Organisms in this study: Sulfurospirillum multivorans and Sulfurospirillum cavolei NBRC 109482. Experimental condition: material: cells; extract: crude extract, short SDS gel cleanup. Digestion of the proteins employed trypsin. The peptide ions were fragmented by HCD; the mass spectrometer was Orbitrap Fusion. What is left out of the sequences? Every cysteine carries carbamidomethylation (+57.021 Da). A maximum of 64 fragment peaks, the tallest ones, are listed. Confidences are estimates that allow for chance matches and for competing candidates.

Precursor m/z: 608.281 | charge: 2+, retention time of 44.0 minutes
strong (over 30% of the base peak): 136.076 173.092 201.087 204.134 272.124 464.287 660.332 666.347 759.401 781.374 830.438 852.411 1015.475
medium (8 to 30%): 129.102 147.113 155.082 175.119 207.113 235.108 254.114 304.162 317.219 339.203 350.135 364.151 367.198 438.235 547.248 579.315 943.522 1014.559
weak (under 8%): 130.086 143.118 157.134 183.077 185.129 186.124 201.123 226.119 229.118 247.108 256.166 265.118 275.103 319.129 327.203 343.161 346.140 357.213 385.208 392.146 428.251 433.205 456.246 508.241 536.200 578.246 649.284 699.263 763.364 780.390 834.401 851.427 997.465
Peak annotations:
- 129.102: y1-18
- 130.086: y1-17
- 136.076: Imm-Y
- 147.113: y1
- 173.092: a2
- 183.077: b2-18
- 186.124: y2-18
- 201.087: b2
- 204.134: y2
- 207.113: int(YA-28)
- 235.108: int(YA)
- 317.219: y3
- 346.140: b3-18
- 350.135: int(YAD)
- 364.151: b3
- 464.287: y4
- 508.241: y9^2
- 579.315: y5
- 666.347: y6
- 763.364: y7-18
- 781.374: y7
- 834.401: y8-18
- 852.411: y8
- 997.465: y9-18
- 1015.475: y9
Putative IDs: {"AEYADSN[Deamidated]FLGK": "99%"}
Molecular formula: C54H78N12O20; Calculated mass: 1214.5455 Da; Explained intensity: 61%; Measured neutral mass: 1214.547 Da